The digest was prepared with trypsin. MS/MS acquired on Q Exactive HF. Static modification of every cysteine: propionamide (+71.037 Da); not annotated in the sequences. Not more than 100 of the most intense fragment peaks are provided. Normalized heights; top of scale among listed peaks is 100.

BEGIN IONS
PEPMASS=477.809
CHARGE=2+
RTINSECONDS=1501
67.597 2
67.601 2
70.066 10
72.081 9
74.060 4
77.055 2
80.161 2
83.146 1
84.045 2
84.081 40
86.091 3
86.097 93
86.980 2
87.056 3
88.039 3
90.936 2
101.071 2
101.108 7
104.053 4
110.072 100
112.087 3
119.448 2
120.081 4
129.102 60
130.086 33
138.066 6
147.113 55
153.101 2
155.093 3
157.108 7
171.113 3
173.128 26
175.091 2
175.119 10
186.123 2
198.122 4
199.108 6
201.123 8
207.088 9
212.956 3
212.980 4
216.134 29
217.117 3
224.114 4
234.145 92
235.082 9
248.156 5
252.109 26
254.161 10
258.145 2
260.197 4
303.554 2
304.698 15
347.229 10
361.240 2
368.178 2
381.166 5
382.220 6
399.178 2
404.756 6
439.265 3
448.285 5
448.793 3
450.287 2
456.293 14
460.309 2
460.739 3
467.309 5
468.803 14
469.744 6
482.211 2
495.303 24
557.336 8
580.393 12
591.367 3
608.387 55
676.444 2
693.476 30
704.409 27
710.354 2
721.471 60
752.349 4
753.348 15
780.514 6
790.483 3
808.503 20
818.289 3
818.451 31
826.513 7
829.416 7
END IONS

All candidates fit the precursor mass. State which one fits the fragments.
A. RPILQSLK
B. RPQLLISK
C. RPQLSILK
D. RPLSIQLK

Answer: B (RPQLLISK). b and y ion matches: 8 for A, 14 for B, 9 for C and 5 for D.

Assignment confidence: confident, 99%
Peak identities:
imm P	70.066
imm Q-NH3	84.045
imm K-NH3	84.081
imm L/I	86.097
imm Q	101.071
imm K	101.108
imm R-NH3	112.087
y1-H2O	129.102
y1-NH3	130.086
y1	147.113
int IS-CO	173.128
int IS	201.123
y2-H2O	216.134
y2-NH3	217.117
y2	234.145
b4 2+	248.156
b2	254.161
b5 2+	304.698
y3	347.229
b6 2+	361.240
b3	382.220
b7 2+	404.756
y4	460.309
a4	467.309
parent-H2O 2+	468.803
b4	495.303
a5	580.393
b5-NH3	591.367
b5	608.387
a6	693.476
b6	721.471
a7	780.514
b7	808.503
Likely interfering peptide: HNFTPLAR, charge 2, m/z 478.26; its peaks: y1 175.119, b2 252.109, b3 399.178, y4 456.293, y6 704.409, y7 818.451